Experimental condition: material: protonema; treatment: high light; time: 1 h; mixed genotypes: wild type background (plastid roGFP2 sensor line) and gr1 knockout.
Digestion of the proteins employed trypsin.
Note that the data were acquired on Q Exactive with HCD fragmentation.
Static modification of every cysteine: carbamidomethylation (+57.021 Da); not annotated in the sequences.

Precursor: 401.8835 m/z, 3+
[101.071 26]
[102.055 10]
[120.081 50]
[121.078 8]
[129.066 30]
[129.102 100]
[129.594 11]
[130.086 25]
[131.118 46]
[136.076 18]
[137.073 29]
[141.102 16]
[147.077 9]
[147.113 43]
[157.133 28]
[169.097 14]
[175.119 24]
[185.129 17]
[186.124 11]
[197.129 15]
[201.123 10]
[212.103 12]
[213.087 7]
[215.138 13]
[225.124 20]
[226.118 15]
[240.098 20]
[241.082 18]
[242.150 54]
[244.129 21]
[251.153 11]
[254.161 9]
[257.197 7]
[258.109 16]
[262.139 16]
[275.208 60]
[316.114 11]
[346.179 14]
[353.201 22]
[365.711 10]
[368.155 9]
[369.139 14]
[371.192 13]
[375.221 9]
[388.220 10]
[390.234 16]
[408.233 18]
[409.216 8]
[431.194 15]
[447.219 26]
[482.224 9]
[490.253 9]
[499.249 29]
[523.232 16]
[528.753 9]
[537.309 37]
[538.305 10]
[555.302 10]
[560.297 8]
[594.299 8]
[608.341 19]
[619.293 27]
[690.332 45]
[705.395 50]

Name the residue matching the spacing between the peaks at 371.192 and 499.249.
They sit 128.057 apart, and that matches glutamine (Q) (residue mass 128.059).

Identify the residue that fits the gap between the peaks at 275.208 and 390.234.
The interval measures 115.026 and matches aspartate (D), residue mass 115.027.

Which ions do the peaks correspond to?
[(147.11, "y1"), (275.21, "y2"), (390.23, "y3"), (537.31, "y4"), (608.34, "y5"), (705.40, "y6"), (353.20, "y6 2+"), (242.15, "b2"), (371.19, "b3"), (499.25, "b4"), (129.10, "y1-H2O"), (130.09, "y1-NH3"), (257.20, "y2-H2O"), (129.59, "y2-NH3 2+"), (225.12, "b2-NH3"), (482.22, "b4-NH3"), (431.19, "int. PAFD"), (101.07, "immonium Q"), (102.06, "immonium E"), (120.08, "immonium F")]

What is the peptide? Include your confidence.
* LQEQPAFDKK (confidence 99%)

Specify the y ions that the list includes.
y1, y2, y3, y4, y5 and y6.

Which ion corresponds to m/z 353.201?
The ion y6 2+ gives the peak at m/z 353.201; it corresponds to the last 6 residues (PAFDKK), charge 2+.

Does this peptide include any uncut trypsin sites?
Missed cleavages: 1; C-terminal to K9.